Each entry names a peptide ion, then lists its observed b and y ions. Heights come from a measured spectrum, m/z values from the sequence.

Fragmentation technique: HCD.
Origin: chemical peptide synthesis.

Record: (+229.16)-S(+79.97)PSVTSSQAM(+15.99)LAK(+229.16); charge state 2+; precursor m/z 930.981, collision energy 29
376.276 = 330 (y1+),
397.169 = 999 (b1+),
447.313 = 190 (y2+),
560.397 = 90 (y3+),
581.253 = 10 (b3+),
680.322 = 70 (b4+),
707.432 = 40 (y4+),
732.900 = 30 (y12++),
778.469 = 50 (y5+),
781.369 = 20 (b5+),
906.528 = 30 (y6+),
993.560 = 30 (y7+),
1080.592 = 50 (y8+),
1154.529 = 20 (b9+),
1181.640 = 90 (y9+),
1280.708 = 20 (y10+),
1414.649 = 10 (b11+),
1464.793 = 220 (y12+),
1485.686 = 20 (b12+)

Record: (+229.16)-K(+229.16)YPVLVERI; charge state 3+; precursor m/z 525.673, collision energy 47
132.102 = 60 (y1+),
288.203 = 280 (y2+),
294.218 = 569 (b1++),
375.749 = 869 (b2++),
417.246 = 60 (y3+),
424.276 = 230 (b3++),
473.810 = 999 (b4++),
516.314 = 280 (y4+),
530.352 = 500 (b5++),
579.886 = 90 (b6++),
587.428 = 140 (b1+),
629.398 = 140 (y5+),
644.407 = 60 (b7++),
728.466 = 60 (y6+),
750.491 = 50 (b2+),
825.519 = 160 (y7+),
946.613 = 40 (b4+),
988.583 = 60 (y8+),
1059.697 = 20 (b5+)

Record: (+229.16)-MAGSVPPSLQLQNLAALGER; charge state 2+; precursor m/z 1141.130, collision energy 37
175.119 = 110 (y1+),
361.211 = 220 (b1+),
432.248 = 150 (b2+),
474.267 = 40 (y4+),
489.269 = 180 (b3+),
545.304 = 60 (y5+),
576.301 = 999 (b4+),
616.341 = 60 (y6+),
675.370 = 559 (b5+),
729.425 = 50 (y7+),
755.423 = 40 (y14++),
803.949 = 240 (y15++),
843.468 = 40 (y8+),
971.527 = 40 (y9+),
1069.591 = 30 (b9+),
1084.611 = 50 (y10+),
1197.650 = 30 (b10+),
1212.670 = 50 (y11+),
1325.754 = 20 (y12+),
1412.786 = 40 (y13+),
1509.838 = 60 (y14+),
1606.891 = 280 (y15+)

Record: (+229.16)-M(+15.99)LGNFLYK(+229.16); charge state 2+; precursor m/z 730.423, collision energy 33
376.276 = 999 (y1+),
377.206 = 450 (b1+),
490.290 = 130 (b2+),
539.339 = 529 (y2+),
652.423 = 260 (y3+),
661.354 = 90 (b4+),
799.492 = 190 (y4+),
808.422 = 110 (b5+),
913.534 = 110 (y5+),
921.507 = 150 (b6+),
970.556 = 430 (y6+),
1083.640 = 380 (y7+)

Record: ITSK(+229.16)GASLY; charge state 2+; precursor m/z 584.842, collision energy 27
182.081 = 350 (y1+),
215.139 = 240 (b2+),
295.165 = 460 (y2+),
382.197 = 110 (y3+),
394.247 = 80 (b6++),
437.763 = 440 (b7++),
477.777 = 70 (y7++),
494.305 = 260 (b8++),
659.429 = 330 (b4+),
716.450 = 210 (b5+),
787.488 = 989 (b6+),
867.514 = 150 (y6+),
874.520 = 999 (b7+),
954.546 = 759 (y7+),
987.604 = 120 (b8+),
1055.593 = 240 (y8+)

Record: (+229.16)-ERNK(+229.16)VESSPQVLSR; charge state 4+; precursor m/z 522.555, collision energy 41
175.119 = 679 (y1+),
188.121 = 10 (y3++),
258.161 = 90 (b2++),
262.151 = 320 (y2+),
301.685 = 20 (y5++),
315.182 = 60 (b3++),
329.543 = 70 (b4+++),
350.211 = 160 (y6++),
359.213 = 90 (b1+),
362.566 = 70 (b5+++),
375.235 = 729 (y3+),
405.580 = 360 (b6+++),
434.591 = 150 (b7+++),
463.601 = 430 (b8+++),
474.303 = 999 (y4+),
486.954 = 90 (y11+++),
493.811 = 50 (b4++),
495.952 = 160 (b9+++),
515.314 = 100 (b2+),
538.639 = 549 (b10+++),
543.345 = 50 (b5++),
571.661 = 50 (b11+++),
577.002 = 20 (y13+++),
602.362 = 569 (y5+),
607.867 = 260 (b6++),
609.356 = 30 (b12+++),
629.357 = 130 (b3+),
638.367 = 150 (b13+++),
651.383 = 220 (b7++),
694.899 = 300 (b8++),
699.415 = 509 (y6+),
743.425 = 70 (b9++),
786.447 = 100 (y7+),
786.949 = 40 (y12++),
807.454 = 360 (b10++),
856.988 = 30 (b11++),
873.479 = 150 (y8+),
1002.521 = 60 (y9+),
1101.590 = 40 (y10+)

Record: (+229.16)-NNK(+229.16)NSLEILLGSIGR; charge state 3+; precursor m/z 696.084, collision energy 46
175.119 = 430 (y1+),
232.140 = 120 (y2+),
344.213 = 200 (b1+),
345.224 = 40 (y3+),
408.261 = 70 (b3++),
432.257 = 70 (y4+),
458.256 = 160 (b2+),
465.282 = 220 (b4++),
489.278 = 250 (y5+),
508.798 = 410 (b5++),
565.340 = 270 (b6++),
602.362 = 220 (y6+),
629.861 = 999 (b7++),
686.403 = 250 (b8++),
715.446 = 190 (y7+),
742.945 = 70 (b9++),
799.488 = 10 (b10++),
828.530 = 180 (y8+),
929.557 = 40 (b4+),
957.573 = 120 (y9+),
1016.589 = 20 (b5+),
1070.657 = 50 (y10+),
1129.673 = 20 (b6+),
1157.689 = 50 (y11+),
1258.716 = 40 (b7+),
1271.732 = 40 (y12+)